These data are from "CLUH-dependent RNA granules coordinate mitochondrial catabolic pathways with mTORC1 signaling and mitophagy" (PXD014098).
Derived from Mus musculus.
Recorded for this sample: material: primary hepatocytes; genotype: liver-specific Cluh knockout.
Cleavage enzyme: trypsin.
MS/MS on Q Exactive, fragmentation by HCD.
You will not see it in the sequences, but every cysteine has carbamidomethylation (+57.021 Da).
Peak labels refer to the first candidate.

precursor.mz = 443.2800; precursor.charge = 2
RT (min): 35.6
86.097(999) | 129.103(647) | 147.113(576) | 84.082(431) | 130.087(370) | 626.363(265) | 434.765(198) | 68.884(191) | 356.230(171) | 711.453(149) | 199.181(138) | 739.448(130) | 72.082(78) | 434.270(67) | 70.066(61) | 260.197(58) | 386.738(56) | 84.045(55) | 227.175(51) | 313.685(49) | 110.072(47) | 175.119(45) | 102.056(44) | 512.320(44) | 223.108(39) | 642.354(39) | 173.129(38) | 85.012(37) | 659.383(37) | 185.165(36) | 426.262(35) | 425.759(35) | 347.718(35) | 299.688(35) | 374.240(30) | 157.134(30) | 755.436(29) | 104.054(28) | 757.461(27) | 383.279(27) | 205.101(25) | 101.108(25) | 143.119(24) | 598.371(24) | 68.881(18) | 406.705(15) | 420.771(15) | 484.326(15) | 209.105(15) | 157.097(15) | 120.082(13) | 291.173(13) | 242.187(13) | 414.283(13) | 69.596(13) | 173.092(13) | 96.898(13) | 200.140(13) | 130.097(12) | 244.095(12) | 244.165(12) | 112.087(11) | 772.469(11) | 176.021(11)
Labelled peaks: y(1) (147.113) | y(2) (260.197) | y(3) (374.240) | y(5) (659.383) | y(6) (772.469) | y(6)^2+ (386.738) | b(2) (227.175) | b(3) (383.279) | b(4) (512.320) | b(5) (626.363) | b(5)^2+ (313.685) | b(6) (739.448) | y(1)-H2O (129.103) | y(1)-NH3 (130.087) | y(2)-H2O (242.187) | y(3)-H2O (356.230) | y(5)-NH3 (642.354) | y(6)-NH3 (755.436) | a(2) (199.181) | a(4) (484.326) | a(5) (598.371) | a(6) (711.453) | parent-NH3^2+ (434.765) | internal EN (244.095) | imm(E-H2O) (84.045) | imm(K-NH3) (84.082) | imm(L/I) (86.097) | imm(K) (101.108) | imm(E) (102.056) | imm(R-NH3) (112.087)
Putative IDs:
  LLRENLK, high, 99%
Modified residues: none
Chemical formula: C39H72N12O11
Calculated mass: 884.5444 Da
Precursor mass error: +1.2 ppm
Matched intensity: 81%
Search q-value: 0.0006
Order not shown by the fragments: none